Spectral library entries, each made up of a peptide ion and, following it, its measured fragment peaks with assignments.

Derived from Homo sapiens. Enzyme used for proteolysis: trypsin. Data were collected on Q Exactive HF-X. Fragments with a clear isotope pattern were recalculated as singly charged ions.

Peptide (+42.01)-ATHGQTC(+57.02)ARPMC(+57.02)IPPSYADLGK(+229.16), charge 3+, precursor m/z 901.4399
110.0713 = 0.66 [immonium H]
115.0866 = 0.04
133.0431 = 0.04 [immonium C(cam)]
136.0759 = 0.04 [immonium Y]
185.0921 = 0.05 [int PS]
195.0878 = 0.07 [int HG]
195.1128 = 0.05 [int PP]
211.1189 = 0.07 [int TH-CO]
213.6129 = 0.04
213.6216 = 0.11
230.0960 = 0.03
230.1702 = 0.33 [cleaved tag]
239.1140 = 0.08 [int TH]
258.0911 = 0.06
282.1448 = 0.06 [int PPS]
306.1562 = 0.06
324.1667 = 0.10 [a3+]
334.1512 = 0.09 [b3-H2O+]
352.1615 = 0.24 [b3+]
376.2757 = 0.18 [y1+]
389.1319 = 0.03 [int PMC(+57.02)]
390.2014 = 0.04
409.1831 = 0.14 [b4+]
417.2130 = 0.04
426.2096 = 0.04
433.2975 = 0.34 [y2+]
473.2559 = 0.03
488.2514 = 0.04
534.2208 = 0.06 [int PSYAD]
537.2422 = 0.06 [b5+]
546.3817 = 0.47 [y3+]
616.2978 = 0.04
661.4091 = 0.24 [y4+]
732.4465 = 0.22 [y5+]
895.5092 = 0.11 [y6+]
953.0013 = 0.04 [y15++]
982.5416 = 0.14 [y7+]
1008.4318 = 0.04 [b9-NH3+]
1025.4595 = 0.09 [b9+]
1034.4325 = 0.05
1062.4277 = 0.05
1079.5944 = 0.42 [y8+]
1147.5144 = 0.09
1148.0686 = 0.06
1158.6342 = 0.05 [y9-H2O+]
1171.4912 = 0.06
1176.0786 = 0.21 [y19++]
1176.5616 = 0.17
1176.6473 = 1.00 [y9+]
1199.4858 = 0.10
1253.5518 = 0.06 [b11+]
1260.5356 = 0.08
1284.5760 = 0.08
1322.5739 = 0.16
1385.5870 = 0.24 [a12+]
1396.5612 = 0.06 [b12-NH3+]
1413.5815 = 0.35 [b12+]
1498.6711 = 0.59 [a13+]
1526.6646 = 0.14 [b13+]
1582.8636 = 0.05
2065.0215 = 0.07 [y16+]
2166.0742 = 0.13 [y17+]
2488.2102 = 0.04 [y20+]
2701.4897 = 0.09
ID confidence: 99%